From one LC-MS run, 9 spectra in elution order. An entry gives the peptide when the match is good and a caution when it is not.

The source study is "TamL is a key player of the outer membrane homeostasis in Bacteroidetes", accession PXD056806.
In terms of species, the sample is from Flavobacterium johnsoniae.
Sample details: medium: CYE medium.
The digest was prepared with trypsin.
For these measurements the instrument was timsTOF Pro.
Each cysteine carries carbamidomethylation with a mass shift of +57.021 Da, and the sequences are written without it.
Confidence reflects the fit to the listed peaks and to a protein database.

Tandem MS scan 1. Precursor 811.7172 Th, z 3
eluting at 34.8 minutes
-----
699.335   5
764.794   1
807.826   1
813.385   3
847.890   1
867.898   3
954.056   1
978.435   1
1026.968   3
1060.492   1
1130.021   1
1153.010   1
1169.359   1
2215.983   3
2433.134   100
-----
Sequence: EALRNDPTDDETRYNYVYAK (prob. 60%) or something else (prob. 40%)
Observed mass: 2432.130 Da
Matched peaks: 699.335 -> b6+ | 867.898 -> y14++ | 1026.968 -> b17++ | 1060.492 -> y17++ | 2215.983 -> b18+ | 2433.134 -> precursor+

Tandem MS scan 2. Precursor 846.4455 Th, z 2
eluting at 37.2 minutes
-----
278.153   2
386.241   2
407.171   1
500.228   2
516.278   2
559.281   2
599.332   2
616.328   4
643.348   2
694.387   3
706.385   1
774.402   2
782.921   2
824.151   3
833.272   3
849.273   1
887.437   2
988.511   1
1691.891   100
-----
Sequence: KKEETAEAVSVIEMK (prob. 90%)
PTMs: none
Observed mass: 1690.876 Da
Matched peaks: 278.153 -> y2+ | 386.241 -> b3+ | 616.328 -> b5+ | 643.348 -> b12++ | 706.385 -> y6+ | 887.437 -> b8+ | 988.511 -> y9-NH3+ | 1691.891 -> precursor+

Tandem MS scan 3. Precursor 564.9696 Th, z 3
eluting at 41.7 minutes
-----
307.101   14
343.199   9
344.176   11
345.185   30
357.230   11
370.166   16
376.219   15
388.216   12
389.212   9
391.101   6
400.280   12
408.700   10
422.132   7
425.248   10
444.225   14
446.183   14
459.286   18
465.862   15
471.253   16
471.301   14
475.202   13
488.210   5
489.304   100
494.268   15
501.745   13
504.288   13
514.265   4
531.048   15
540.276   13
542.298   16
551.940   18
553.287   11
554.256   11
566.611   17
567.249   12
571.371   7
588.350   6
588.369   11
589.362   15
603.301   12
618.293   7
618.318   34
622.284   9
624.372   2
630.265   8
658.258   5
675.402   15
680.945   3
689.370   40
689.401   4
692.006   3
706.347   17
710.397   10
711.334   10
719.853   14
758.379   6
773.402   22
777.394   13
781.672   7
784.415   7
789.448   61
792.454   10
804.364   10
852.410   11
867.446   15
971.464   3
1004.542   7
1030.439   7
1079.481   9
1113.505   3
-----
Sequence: NKIDFASQNSVLTQK (prob. 99%)
PTMs: none
Observed mass: 1691.887 Da
Matched peaks: 343.199 -> int LTQ | 345.185 -> b6++ | 376.219 -> y3+ | 444.225 -> b8-NH3++ | 471.253 -> b4+ | 471.301 -> y4-H2O+ | 489.304 -> y4+ | 494.268 -> y9-NH3++ | 588.369 -> y5+ | 603.301 -> y11-NH3++ | 618.318 -> b5+ | 675.402 -> y6+ | 689.370 -> b6+ | 758.379 -> b7-H2O+ | 789.448 -> y7+ | 1004.542 -> y9+

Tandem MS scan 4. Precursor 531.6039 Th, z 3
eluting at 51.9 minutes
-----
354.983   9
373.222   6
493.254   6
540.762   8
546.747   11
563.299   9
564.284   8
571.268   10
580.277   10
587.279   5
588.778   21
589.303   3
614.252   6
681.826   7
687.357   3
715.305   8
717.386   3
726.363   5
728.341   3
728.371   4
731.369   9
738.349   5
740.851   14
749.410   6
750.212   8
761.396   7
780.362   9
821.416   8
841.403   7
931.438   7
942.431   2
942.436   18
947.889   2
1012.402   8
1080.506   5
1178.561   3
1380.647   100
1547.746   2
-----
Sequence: LVGFPHTDYISSEK (prob. 90%)
PTMs: none
Observed mass: 1591.790 Da
Matched peaks: 563.299 -> y5+ | 588.778 -> y10++ | 614.252 -> int PHTDY | 681.826 -> y12-H2O++ | 726.363 -> y6+ | 841.403 -> y7+ | 942.436 -> y8+ | 1380.647 -> y12+

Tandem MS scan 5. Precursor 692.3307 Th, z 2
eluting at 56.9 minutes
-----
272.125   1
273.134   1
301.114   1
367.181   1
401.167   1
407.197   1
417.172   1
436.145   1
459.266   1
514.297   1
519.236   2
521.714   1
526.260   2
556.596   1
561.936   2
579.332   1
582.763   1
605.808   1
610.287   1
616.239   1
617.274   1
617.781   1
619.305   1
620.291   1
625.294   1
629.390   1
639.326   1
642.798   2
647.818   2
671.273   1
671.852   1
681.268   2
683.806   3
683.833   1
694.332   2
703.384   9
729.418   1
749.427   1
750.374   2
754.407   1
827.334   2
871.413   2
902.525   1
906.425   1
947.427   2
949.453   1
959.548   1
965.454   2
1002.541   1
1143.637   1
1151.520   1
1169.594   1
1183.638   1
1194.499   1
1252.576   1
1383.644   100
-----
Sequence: RDYMDFPNLGR (prob. 90%)
PTMs: none
Observed mass: 1382.647 Da
Matched peaks: 407.197 -> a3+ | 459.266 -> y4+ | 681.268 -> b5+ | 683.806 -> precursor-NH3++ | 703.384 -> y6+ | 949.453 -> y8+ | 1383.644 -> precursor+

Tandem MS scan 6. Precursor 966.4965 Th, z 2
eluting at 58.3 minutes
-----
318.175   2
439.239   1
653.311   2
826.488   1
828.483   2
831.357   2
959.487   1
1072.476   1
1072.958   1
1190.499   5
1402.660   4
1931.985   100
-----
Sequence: MYNRHEMLDIVIVNGK (prob. 90%)
PTMs: none
Observed mass: 1930.978 Da
Matched peaks: 318.175 -> y3+ | 831.357 -> b6+ | 1190.499 -> b9+ | 1402.660 -> b11+ | 1931.985 -> precursor+

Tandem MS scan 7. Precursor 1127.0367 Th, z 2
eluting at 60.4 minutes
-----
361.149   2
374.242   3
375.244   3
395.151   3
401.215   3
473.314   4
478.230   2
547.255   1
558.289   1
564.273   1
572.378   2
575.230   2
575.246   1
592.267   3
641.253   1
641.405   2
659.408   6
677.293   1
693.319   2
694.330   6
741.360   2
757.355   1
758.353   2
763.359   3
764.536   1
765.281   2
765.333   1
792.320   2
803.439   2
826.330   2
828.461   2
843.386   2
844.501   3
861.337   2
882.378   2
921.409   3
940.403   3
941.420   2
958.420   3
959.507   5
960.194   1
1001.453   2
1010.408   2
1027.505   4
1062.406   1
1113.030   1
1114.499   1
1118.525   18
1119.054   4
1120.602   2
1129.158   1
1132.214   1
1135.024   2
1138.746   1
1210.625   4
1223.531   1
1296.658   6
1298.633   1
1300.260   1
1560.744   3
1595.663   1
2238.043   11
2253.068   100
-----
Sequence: NSLNYTTYSSYDGQSVVNIK (prob. 90%)
PTMs: none
Observed mass: 2252.059 Da
Matched peaks: 374.242 -> y3+ | 473.314 -> y4+ | 478.230 -> int SLNY | 572.378 -> y5+ | 575.246 -> b5-NH3+ | 592.267 -> b5+ | 641.405 -> y6-H2O+ | 659.408 -> y6+ | 693.319 -> b6+ | 844.501 -> y8+ | 940.403 -> b8-NH3+ | 959.507 -> y9+ | 1118.525 -> precursor-NH3++ | 1296.658 -> y12+ | 1560.744 -> y14+ | 2253.068 -> precursor+

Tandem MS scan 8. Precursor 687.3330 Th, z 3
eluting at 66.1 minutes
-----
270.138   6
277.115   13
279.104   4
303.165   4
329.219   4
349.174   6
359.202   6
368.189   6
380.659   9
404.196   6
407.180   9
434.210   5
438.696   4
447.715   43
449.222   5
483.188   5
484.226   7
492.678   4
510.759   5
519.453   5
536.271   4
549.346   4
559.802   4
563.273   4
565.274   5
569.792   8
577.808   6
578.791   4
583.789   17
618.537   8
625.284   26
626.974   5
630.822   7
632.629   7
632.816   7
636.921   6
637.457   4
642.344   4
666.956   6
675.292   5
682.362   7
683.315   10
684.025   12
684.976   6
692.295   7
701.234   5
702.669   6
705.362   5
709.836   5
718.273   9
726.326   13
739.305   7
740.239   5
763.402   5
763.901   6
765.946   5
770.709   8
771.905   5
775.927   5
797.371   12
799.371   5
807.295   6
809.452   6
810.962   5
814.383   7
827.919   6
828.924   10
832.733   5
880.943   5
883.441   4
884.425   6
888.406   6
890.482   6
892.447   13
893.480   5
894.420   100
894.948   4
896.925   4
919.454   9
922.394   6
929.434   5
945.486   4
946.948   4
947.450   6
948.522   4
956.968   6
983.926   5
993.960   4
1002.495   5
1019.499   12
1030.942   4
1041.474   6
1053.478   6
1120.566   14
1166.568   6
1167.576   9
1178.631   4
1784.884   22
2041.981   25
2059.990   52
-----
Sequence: FEEEGVKVTFPATFESDK (prob. 99%)
PTMs: none
Observed mass: 2058.977 Da
Matched peaks: 277.115 -> b2+ | 329.219 -> int KVT | 349.174 -> y3+ | 447.715 -> y8++ | 583.789 -> b10++ | 625.284 -> y5+ | 709.836 -> b13-NH3++ | 726.326 -> y6+ | 763.402 -> y14++ | 763.901 -> y14++ isotope | 797.371 -> y7+ | 827.919 -> y15++ | 883.441 -> y16-H2O++ | 892.447 -> y16++ | 894.420 -> y8+ | 956.968 -> y17++ | 1002.495 -> b9-NH3+ | 1019.499 -> b9+ | 1041.474 -> y9+ | 1166.568 -> b10+ | 2059.990 -> precursor+

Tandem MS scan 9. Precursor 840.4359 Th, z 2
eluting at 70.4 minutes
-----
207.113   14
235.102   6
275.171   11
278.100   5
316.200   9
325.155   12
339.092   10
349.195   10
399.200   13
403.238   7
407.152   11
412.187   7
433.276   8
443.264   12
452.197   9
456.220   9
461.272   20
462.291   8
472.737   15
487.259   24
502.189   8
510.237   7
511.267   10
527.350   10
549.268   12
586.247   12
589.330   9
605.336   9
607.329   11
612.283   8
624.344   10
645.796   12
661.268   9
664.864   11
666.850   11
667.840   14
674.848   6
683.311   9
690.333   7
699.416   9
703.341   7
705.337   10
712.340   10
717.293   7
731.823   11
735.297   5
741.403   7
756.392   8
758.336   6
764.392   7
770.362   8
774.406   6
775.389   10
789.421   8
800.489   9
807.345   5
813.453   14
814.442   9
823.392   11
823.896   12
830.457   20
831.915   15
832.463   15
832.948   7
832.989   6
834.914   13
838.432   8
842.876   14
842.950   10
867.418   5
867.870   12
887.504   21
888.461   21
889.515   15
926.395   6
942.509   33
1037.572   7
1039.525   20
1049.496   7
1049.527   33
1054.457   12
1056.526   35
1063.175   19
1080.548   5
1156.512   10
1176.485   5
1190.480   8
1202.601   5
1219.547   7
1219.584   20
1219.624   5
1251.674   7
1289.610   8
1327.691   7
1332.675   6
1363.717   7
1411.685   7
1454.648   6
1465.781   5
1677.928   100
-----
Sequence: SFLLYDQDGNPAVIK (prob. 90%)
PTMs: none
Observed mass: 1678.857 Da
Matched peaks: 207.113 -> a2+ | 235.102 -> b2+ | 433.276 -> a4+ | 443.264 -> b4-H2O+ | 461.272 -> b4+ | 527.350 -> y5+ | 624.344 -> b5+ | 666.850 -> y12++ | 813.453 -> y8+ | 831.915 -> precursor-NH3++ | 867.418 -> b7+ | 1039.525 -> y10-NH3+ | 1056.526 -> y10+ | 1219.584 -> y11+ | 1332.675 -> y12+